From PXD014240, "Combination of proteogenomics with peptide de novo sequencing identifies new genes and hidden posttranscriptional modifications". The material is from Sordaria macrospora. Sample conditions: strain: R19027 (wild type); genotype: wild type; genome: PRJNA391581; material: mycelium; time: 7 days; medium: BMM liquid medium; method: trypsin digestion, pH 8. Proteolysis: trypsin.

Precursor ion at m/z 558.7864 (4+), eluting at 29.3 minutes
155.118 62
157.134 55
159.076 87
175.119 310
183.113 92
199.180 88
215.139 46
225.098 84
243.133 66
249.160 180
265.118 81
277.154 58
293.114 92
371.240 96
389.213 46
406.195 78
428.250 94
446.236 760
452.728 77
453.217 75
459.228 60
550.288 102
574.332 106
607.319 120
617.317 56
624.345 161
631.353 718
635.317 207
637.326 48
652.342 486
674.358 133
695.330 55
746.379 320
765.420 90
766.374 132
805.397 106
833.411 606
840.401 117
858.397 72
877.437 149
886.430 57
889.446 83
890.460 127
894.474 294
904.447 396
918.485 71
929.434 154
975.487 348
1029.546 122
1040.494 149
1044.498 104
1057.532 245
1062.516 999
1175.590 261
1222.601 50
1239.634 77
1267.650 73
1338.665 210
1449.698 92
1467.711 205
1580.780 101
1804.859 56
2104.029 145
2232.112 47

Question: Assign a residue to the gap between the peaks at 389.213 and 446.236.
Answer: The observed gap, 57.023, agrees with the residue mass of glycine (G), 57.021.

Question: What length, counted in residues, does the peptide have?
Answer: Number of residues: 21.

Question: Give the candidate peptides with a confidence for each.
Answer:
1. KAIDSHLEYISAASDGKGVDR [99%]

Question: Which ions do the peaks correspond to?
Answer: 175.119 -> y1; 389.213 -> y3; 446.236 -> y4; 574.332 -> y5; 631.353 -> y6; 746.379 -> y7; 833.411 -> y8; 904.447 -> y9; 452.728 -> y9++; 975.487 -> y10; 1062.516 -> y11; 1338.665 -> y13; 1467.711 -> y14; 1580.780 -> y15; 2104.029 -> y20; 428.250 -> b4; 652.342 -> b6; 765.420 -> b7; 894.474 -> b8; 1057.532 -> b9; 886.430 -> y9-H2O; 1044.498 -> y11-H2O; 1449.698 -> y14-H2O; 183.113 -> b2-NH3; 635.317 -> b6-NH3; 877.437 -> b8-NH3; 1239.634 -> b11-H2O; 624.345 -> a6; 2232.112 -> precursor; 159.076 -> int. SA; 215.139 -> int. LE-CO; 225.098 -> int. SH; 243.133 -> int. LE; 249.160 -> int. YI-CO; 265.118 -> int. EY-CO; 277.154 -> int. YI; 293.114 -> int. EY; 406.195 -> int. LEY